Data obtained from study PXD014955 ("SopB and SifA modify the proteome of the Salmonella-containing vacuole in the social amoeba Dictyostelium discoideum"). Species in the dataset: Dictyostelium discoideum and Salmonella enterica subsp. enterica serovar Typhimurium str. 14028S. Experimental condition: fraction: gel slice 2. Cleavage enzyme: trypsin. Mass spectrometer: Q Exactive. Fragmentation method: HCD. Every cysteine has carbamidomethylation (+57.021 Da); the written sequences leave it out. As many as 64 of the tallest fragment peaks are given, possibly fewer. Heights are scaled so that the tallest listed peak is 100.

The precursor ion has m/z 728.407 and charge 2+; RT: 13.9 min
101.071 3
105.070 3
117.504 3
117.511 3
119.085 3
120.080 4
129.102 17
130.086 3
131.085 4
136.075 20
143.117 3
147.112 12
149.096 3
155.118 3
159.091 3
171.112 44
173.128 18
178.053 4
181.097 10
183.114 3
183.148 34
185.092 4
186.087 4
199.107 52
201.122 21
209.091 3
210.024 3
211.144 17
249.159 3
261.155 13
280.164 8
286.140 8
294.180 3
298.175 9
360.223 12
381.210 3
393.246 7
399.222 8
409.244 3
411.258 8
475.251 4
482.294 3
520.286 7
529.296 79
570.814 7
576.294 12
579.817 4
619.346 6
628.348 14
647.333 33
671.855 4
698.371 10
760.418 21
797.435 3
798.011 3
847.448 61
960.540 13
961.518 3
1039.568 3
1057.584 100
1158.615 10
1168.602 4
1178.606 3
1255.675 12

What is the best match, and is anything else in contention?
1. ISPTPISIATDVNK 0.99

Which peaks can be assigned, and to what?
y1 = 147.112; y2 = 261.155; y3 = 360.223; y4 = 475.251; y5 = 576.294; y6 = 647.333; y7 = 760.418; y8 = 847.448; y9 = 960.540; y10 = 1057.584; y10(2+) = 529.296; y11 = 1158.615; y11(2+) = 579.817; y12 = 1255.675; y12(2+) = 628.348; y13(2+) = 671.855; b2 = 201.122; b3 = 298.175; b4 = 399.222; y1-H2O = 129.102; y1-NH3 = 130.086; y10-H2O = 1039.568; y10-H2O(2+) = 520.286; y11-H2O(2+) = 570.814; y12-H2O(2+) = 619.346; b2-H2O = 183.114; b3-H2O = 280.164; b4-H2O = 381.210; a2 = 173.128; int(PT-CO) = 171.112; int(PT-H2O) = 181.097; int(PI-CO) = 183.148; int(SP) = 185.092; int(PT) = 199.107; int(PI) = 211.144; int(SPT) = 286.140; int(PTPI) = 409.244; int(PISI) = 411.258; int(PISIA) = 482.294

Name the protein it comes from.
Uncharacterized protein (DDB_G0287833, Q54JR7, Dictyostelium discoideum), residues 69 to 82.

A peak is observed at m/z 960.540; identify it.
The peak at m/z 960.540 is the ion y9, which here means the last 9 residues (ISIATDVNK), charge 1+.

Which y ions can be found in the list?
y1, y2, y3, y4, y5, y6, y7, y8, y9, y10, y11, y12 and y13.

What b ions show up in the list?
b2, b3 and b4.